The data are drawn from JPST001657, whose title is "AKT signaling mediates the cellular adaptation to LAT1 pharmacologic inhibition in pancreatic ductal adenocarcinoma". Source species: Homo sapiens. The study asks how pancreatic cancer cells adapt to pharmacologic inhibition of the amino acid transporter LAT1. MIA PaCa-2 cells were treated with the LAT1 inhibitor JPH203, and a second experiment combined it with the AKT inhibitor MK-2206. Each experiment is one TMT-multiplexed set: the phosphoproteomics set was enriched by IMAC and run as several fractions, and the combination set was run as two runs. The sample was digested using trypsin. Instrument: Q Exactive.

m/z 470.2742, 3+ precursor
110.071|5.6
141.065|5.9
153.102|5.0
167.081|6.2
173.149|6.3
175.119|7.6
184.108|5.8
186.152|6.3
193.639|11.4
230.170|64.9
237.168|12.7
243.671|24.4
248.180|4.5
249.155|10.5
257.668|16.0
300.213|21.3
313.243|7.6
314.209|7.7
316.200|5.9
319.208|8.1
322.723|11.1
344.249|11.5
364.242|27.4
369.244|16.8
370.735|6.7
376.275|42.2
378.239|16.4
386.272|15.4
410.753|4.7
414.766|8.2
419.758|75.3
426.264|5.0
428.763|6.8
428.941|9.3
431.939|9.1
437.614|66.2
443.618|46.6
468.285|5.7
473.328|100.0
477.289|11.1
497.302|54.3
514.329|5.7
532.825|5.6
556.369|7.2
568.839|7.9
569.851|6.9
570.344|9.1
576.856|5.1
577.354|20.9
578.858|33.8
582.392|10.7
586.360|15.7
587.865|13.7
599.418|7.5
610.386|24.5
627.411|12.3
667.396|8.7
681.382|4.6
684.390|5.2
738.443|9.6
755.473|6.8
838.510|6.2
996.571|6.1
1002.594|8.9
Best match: [TMT6plex]-RQLQT[Phospho]PK[TMT6plex] [very high]
PTMs: a TMT 6/10/11-plex tag on the N-terminus, phosphorylation on T5 and a TMT 6/10/11-plex tag on K7 | Chemical formula: C53[13C]8H108N15[15N]2O18P | Mass error: +0.2 ppm | Backbone bonds with an ion: 6 of 6 | Protein: Proliferation marker protein Ki-67 (MKI67, P46013) | Taxon: Homo sapiens | Neutral mass: 1407.801 Da
What each peak is: [(376.275, "y1"), (473.328, "y2"), (237.168, "y2 2+"), (386.272, "b1"), (193.639, "b1 2+"), (514.329, "b2"), (257.668, "b2 2+"), (627.411, "b3"), (314.209, "b3 2+"), (755.473, "b4"), (378.239, "b4 2+"), (556.369, "y3-H3PO4"), (497.302, "b2-NH3"), (249.155, "b2-NH3 2+"), (610.386, "b3-NH3"), (738.443, "b4-NH3"), (838.510, "b5-H3PO4"), (419.758, "b5-H3PO4 2+"), (468.285, "b6-H3PO4 2+"), (599.418, "a3"), (437.614, "parent-H3PO4 3+"), (230.170, "whole tag")]